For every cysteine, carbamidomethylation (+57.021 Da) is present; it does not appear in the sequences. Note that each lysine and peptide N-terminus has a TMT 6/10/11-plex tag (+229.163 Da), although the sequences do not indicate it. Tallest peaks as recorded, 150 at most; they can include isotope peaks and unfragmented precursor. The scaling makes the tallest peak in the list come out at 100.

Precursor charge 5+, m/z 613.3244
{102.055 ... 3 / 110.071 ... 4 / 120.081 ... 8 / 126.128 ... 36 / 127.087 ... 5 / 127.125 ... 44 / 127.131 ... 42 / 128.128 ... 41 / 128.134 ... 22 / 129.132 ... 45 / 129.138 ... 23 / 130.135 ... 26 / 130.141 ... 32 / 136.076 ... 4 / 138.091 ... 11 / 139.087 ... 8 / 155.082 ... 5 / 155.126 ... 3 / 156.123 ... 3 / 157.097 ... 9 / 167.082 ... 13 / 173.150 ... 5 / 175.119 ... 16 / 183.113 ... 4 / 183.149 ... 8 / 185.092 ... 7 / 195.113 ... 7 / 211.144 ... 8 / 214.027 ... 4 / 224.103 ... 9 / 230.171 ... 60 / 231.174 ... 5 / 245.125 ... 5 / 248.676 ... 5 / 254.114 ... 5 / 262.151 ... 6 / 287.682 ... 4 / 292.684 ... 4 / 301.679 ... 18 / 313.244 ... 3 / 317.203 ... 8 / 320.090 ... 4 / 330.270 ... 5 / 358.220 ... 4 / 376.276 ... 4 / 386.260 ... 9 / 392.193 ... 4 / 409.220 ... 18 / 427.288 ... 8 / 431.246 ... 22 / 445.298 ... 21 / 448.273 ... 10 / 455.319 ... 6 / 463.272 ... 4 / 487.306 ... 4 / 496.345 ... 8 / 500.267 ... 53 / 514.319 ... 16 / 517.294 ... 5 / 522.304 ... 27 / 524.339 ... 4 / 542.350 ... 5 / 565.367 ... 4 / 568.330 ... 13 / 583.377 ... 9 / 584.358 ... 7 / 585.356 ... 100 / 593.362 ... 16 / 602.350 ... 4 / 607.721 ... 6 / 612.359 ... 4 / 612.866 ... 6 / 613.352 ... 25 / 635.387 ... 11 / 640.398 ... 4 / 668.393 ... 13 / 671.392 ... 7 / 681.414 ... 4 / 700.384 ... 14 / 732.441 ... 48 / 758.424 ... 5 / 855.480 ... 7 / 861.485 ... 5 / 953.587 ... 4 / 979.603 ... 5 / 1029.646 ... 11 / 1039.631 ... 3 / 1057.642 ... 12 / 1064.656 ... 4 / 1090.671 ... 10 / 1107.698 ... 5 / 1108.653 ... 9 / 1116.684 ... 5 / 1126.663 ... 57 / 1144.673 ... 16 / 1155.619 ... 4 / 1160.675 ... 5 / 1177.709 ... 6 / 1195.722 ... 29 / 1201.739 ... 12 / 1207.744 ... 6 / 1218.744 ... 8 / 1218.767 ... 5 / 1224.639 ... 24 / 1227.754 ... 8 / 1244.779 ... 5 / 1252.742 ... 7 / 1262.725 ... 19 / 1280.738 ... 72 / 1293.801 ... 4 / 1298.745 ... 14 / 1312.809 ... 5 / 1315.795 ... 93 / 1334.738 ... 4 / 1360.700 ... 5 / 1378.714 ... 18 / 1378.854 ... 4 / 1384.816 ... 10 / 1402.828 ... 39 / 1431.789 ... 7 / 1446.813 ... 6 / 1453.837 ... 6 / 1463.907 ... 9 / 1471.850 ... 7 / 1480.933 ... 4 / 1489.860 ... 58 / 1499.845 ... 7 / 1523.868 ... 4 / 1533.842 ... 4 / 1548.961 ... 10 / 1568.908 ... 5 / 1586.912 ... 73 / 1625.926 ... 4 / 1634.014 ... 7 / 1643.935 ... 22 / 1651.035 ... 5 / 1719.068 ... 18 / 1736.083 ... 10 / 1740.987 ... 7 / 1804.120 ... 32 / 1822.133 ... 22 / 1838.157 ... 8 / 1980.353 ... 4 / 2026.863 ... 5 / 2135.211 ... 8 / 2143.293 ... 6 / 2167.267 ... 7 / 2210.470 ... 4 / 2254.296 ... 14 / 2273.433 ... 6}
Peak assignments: y1 175.119 | y2 262.151 | y3 409.220 | y4 522.304 | y5 635.387 | y6 732.441 | y7 861.485 | y8 1218.744 | y9 1315.795 | y10 1402.828 | y11 1489.860 | y12 1586.912 | y13 1643.935 | y14 1740.987 | b1 317.203 | b2 431.246 | b6 1155.619 | y2-NH3 245.125 | y3-NH3 392.193 | y10-H2O 1384.816 | y11-H2O 1471.850 | y12-H2O 1568.908 | y13-H2O 1625.926 | y16-H3PO4 2167.267 | y17-H3PO4 2254.296 | b3-H3PO4 500.267 | b5-H3PO4 700.384 | b6-H3PO4 1057.642 | b7-H3PO4 1224.639 | b9-H3PO4 1378.714 | int(PG-CO) 127.087 | int(PG) 155.082 | int(PS-CO) 157.097 | int(PS-H2O) 167.082 | int(PL-CO) 183.149 | int(PS) 185.092 | int(PL) 211.144 | int(SK-H2O) 427.288 | int(SK) 445.298 | int(PK) 455.319 | int(KE) 487.306 | int(SPK-H2O) 524.339 | int(SPK) 542.350 | int(PKE) 584.358 | int(SPKE) 671.392 | int(PKEP) 681.414 | int(PSSPKE) 855.480 | imm. E 102.055 | imm. F 120.081 | tag ion 230.171 | reporter ion 126.128 | reporter ion 127.125 | reporter ion 127.131 | reporter ion 128.128 | reporter ion 128.134 | reporter ion 129.132 | reporter ion 129.138 | reporter ion 130.135 | reporter ion 130.141 | tag ion iso1 231.174
Leading candidate: SNS(ph)ISKS(ph)PGPSSPKEPLLFSR
Confidence: 85%
Also possible: SNSIS(ph)KS(ph)PGPSSPKEPLLFSR (10%)
PTMs: phosphorylation on S3 and phosphorylation on S7; Elemental formula: C121[13C]12H221N30[15N]3O44P2; Bond coverage: 17 of 20; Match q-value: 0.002

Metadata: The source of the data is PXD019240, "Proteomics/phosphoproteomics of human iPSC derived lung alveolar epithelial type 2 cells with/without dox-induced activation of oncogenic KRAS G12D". Organism(s): Homo sapiens. Sample details: strain: iPSC line with NKX2-1 GFP and SFTPC tdTomato reporters; material: iPSC-derived alveolar epithelial type 2 cells; genotype: doxycycline-inducible KRAS G12D in AAVS1; extract: phosphopeptide enrichment; tmt mix: doxycycline vs vehicle. The protease used was trypsin. Note that the instrument was Q Exactive HF-X. Processing: isotope clusters collapsed and converted to charge 1; other peaks left as measured.